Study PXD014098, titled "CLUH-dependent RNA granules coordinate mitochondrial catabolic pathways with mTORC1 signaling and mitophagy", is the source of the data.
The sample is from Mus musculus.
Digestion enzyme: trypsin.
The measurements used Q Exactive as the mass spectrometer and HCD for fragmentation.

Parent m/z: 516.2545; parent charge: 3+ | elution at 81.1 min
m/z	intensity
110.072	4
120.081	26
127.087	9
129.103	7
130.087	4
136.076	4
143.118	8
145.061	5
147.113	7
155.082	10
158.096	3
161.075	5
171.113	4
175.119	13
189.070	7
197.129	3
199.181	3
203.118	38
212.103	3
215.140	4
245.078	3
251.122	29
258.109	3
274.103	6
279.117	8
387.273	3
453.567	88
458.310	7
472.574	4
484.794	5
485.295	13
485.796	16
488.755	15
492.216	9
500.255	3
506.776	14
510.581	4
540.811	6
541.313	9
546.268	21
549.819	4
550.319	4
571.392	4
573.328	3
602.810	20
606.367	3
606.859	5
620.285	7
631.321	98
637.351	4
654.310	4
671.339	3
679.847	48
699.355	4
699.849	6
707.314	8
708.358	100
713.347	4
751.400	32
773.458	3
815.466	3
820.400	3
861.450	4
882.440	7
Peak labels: 127.09 is int. GP-CO, 143.12 is int. GI-CO, 145.06 is int. SG, 155.08 is int. GP, 161.08 is a2, 171.11 is int. GI, 175.12 is y1, 189.07 is b2, 212.10 is int. GPG, 453.57 is y13^3, 472.57 is y14^3, 488.76 is y9^2, 510.58 is parent-NH3^3, 546.27 is y10^2, 602.81 is y11^2, 620.29 is y6, 631.32 is y12^2, 671.34 is y13-NH3^2, 679.85 is y13^2, 699.36 is y14-H2O^2, 699.85 is y14-NH3^2, 707.31 is y7, 708.36 is y14^2, 820.40 is y8
What it could be:
- MGPGIDRISGAGMER | 99%
Elemental formula: C62H107N21O21S2
Calculated monoisotopic mass: 1545.7392 Da
Share of listed intensity explained: 61%
Bond coverage: 10 of 14
Protein: Heterogeneous nuclear ribonucleoprotein M (Hnrnpm, Q9D0E1)
Measured neutral mass: 1545.742 Da
Order not shown by the fragments: G10-E14
Likely co-fragmented peptide: QSDELALVR, 2+, precursor 515.78. Ions: 387.27 is y3, 458.31 is y4, 571.39 is y5, 815.47 is y7